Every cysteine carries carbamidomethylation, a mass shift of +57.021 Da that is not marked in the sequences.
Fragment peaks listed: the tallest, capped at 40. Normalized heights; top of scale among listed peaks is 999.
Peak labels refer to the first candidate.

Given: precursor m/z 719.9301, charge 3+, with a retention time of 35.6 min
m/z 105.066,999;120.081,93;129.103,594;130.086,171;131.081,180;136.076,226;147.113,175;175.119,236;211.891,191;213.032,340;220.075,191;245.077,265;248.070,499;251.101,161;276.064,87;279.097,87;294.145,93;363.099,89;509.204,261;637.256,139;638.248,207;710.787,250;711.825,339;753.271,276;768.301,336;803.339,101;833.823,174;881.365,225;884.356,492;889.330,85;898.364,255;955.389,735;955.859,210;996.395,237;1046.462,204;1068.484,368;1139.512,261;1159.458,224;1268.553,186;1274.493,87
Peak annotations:
147.113,y1
509.204,y4
638.248,y5
753.271,y6
881.365,y7
996.395,y8
1159.458,y9
637.256,y10++
710.787,y11++
768.301,y12++
833.823,y13++
955.859,y15++
248.070,b2
363.099,b3
129.103,y1-H2O
130.086,y1-NH3
889.330,y14-H2O++
220.075,a2
120.081,imm(F)
136.076,imm(Y)
Call: SCDEMN[+0.9840]FNYDKDESCDK
Certainty: 0.90
Close rivals: SCDEMNFN[+0.9840]YDKDESCDK, probability 0.10
Positional isomers that this scan does not fully resolve.
Modified residues: deamidation on N6
Chemical formula: C85H124N22O38S3
Calculated mass: 2156.7609 Da
Error: +3.5 ppm
Share of listed intensity explained: 45%
Cleavages seen: 13 of 16
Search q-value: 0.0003
Protein match: Peroxiredoxin (cotE, Q18BV5)
Protein's organism: Clostridioides difficile

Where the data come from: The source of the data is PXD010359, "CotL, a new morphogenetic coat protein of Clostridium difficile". The material is from Clostridioides difficile 630. Experimental condition: strain: 630; material: spores; extract: total spore proteins, urea 8 M. Digested with trypsin. Mass spectrometer Q Exactive HF, fragmentation HCD.